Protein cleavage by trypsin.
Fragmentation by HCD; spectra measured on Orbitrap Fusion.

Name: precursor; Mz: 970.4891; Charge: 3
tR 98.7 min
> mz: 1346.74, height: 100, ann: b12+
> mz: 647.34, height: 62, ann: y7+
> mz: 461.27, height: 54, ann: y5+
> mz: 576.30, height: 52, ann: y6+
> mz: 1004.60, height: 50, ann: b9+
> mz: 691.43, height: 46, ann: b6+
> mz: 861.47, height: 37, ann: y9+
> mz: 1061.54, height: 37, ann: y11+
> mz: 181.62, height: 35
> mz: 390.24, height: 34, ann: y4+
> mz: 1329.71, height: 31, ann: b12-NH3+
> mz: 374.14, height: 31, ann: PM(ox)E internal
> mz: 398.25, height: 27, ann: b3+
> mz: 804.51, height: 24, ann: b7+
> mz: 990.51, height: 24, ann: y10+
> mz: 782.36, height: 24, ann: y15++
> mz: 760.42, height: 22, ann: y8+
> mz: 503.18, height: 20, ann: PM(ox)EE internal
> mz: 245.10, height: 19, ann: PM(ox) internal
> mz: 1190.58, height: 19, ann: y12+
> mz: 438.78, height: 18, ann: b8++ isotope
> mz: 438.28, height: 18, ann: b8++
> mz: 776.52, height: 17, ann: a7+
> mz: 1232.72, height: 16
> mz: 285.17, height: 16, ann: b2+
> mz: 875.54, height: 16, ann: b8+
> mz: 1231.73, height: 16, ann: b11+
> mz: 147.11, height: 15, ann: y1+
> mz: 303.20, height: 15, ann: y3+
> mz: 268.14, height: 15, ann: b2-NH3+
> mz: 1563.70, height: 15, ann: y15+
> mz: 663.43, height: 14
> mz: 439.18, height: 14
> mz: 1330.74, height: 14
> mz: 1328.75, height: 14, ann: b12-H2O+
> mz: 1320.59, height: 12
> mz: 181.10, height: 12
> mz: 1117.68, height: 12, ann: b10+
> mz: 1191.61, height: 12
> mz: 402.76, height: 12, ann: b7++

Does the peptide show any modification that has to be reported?
Modified: yes (oxidation on M14 and deamidation on N22).

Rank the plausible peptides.
QRIPPVLAELNDPM(ox)EEAETIAN(deam)ASGVK [confident]

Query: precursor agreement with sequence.
The theoretical m/z is 970.4902, which gives an error of -1.1 ppm.